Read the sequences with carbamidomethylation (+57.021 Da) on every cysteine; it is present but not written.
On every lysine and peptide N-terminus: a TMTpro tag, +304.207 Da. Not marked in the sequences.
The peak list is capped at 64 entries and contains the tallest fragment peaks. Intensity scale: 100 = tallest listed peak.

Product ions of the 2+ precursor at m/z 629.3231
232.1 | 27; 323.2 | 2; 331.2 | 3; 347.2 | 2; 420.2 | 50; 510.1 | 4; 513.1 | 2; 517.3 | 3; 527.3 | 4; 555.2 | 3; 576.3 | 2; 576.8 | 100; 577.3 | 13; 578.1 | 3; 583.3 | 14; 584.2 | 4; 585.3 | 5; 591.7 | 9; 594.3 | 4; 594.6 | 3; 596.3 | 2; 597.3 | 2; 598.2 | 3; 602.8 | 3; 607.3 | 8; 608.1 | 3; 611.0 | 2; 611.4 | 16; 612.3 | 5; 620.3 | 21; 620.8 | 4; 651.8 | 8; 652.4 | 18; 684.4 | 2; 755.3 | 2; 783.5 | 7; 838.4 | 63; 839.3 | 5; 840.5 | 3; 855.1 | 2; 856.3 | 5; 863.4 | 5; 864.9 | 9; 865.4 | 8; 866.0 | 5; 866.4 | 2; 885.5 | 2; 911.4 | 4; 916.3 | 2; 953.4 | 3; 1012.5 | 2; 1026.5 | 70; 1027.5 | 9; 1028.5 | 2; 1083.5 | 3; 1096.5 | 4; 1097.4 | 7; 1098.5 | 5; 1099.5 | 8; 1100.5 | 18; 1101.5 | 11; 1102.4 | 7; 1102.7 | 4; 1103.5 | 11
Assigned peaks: 232.1 -> y_2, 347.2 -> y_3, 838.4 -> y_8, 420.2 -> b_1, 583.3 -> b_2, 684.4 -> b_3, 783.5 -> b_4, 911.4 -> b_6, 1026.5 -> b_7, 1083.5 -> b_8, 555.2 -> a_2, 620.3 -> precursor-H2O 2+, 584.2 -> b_2 isotope, 839.3 -> y_8 isotope, 1027.5 -> b_7 isotope
Candidate: DYTVGAN[+0.9840]GR [0.99]
PTMs: deamidation on N7 | Formula: C47[13C]7H85N13[15N]2O19 | Calculated monoisotopic mass: 1256.6322 Da | Protein: Alkaline phosphatase (KY5_4199c, A0A291QCJ4) | Residues: 72-80 | Organism: Streptomyces formicae | Residues the ladder does not order: G5-A6

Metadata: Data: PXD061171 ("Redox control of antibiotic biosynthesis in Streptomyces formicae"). The sample derives from Streptomyces formicae. The sample: material: whole-cell biomass; medium: SFM agar; time: 5 days growth. Proteins were subjected to digestion with trypsin. Fragment spectra were generated by CID and measured on Orbitrap Eclipse. MS2 resolution: low (0.5 m/z tolerance).